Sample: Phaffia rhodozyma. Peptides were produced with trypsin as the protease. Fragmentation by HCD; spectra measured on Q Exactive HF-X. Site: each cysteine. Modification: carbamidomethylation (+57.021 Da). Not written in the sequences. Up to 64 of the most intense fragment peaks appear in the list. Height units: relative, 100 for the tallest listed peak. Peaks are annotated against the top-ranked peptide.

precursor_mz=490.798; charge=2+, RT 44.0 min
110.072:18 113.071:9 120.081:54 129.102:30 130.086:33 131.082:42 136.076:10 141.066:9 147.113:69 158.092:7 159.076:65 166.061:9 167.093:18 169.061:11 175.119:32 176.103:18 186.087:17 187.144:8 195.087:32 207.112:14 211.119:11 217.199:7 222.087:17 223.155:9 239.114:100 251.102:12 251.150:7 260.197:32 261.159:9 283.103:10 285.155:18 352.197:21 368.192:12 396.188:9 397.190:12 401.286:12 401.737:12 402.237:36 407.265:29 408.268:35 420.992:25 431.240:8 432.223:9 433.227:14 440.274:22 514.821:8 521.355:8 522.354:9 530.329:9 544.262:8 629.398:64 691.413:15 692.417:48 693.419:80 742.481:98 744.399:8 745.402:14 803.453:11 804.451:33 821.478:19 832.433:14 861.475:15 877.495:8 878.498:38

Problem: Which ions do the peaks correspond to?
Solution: 175.12 = y1 +R, 401.29 = y3 +LI, 530.33 = y4 +E, 629.40 = y5 +V, 742.48 = y6 +I, 440.27 = y7++ +H, 239.11 = b2 +TH, 352.20 = b3 +I, 158.09 = y1-NH3, 211.12 = a2, 110.07 = imm(H)

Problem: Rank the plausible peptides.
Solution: THIVELIR
Probability: 0.99

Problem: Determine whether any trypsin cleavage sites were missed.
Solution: Count: 0.

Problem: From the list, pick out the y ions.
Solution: y1, y3, y4, y5, y6 and y7.